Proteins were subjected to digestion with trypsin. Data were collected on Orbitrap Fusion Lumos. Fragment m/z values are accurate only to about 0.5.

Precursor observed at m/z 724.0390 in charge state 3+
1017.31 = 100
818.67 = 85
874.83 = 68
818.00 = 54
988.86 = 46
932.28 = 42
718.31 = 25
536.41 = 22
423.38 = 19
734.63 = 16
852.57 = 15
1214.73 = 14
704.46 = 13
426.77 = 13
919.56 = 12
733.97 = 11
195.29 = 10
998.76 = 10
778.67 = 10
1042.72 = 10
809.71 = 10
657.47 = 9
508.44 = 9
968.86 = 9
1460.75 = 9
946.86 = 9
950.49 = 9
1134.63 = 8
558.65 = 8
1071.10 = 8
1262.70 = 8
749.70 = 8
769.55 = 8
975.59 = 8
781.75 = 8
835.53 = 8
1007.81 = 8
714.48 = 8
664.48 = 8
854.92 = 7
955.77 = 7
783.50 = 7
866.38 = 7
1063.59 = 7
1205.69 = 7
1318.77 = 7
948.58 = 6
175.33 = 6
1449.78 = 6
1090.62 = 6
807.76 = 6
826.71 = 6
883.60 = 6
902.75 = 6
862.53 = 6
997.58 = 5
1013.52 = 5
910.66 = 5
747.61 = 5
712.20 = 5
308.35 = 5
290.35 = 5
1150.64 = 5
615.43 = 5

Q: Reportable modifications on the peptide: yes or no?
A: Modifications to report: none.

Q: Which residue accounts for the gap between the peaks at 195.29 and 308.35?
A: The spacing comes out at 113.06. That corresponds to leucine or isoleucine (L/I), residue mass 113.08.

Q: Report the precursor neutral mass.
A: 2169.095 Da, obtained as 3 × (m/z − 1.00728).

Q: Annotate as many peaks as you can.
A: 175.33 -> y1, 852.57 -> y7, 426.77 -> y7^2+, 733.97 -> y13^2+, 769.55 -> y14^2+, 818.00 -> y15^2+, 874.83 -> y16^2+, 932.28 -> y17^2+, 988.86 -> y18^2+, 1017.31 -> y19^2+, 195.29 -> b2, 308.35 -> b3, 423.38 -> b4, 536.41 -> b5, 704.46 -> b7, 948.58 -> b9, 1090.62 -> b11, 1318.77 -> b13, 781.75 -> b16^2+, 998.76 -> b19^2+, 835.53 -> y7-NH3, 950.49 -> y8-NH3, 1063.59 -> y9-NH3, 1134.63 -> y10-NH3, 1205.69 -> y11-NH3, 1449.78 -> y13-NH3, 615.43 -> b6-H2O, 783.50 -> b8-H2O, 508.44 -> a5, 718.31 -> p-H2O^3+

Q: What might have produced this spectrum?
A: HGLDLPAPFAALDTAAYRDR (99%)

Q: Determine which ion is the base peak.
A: m/z 1017.31 is identified as y19^2+, representing the last 19 residues (GLDLPAPFAALDTAAYRDR), charge 2+.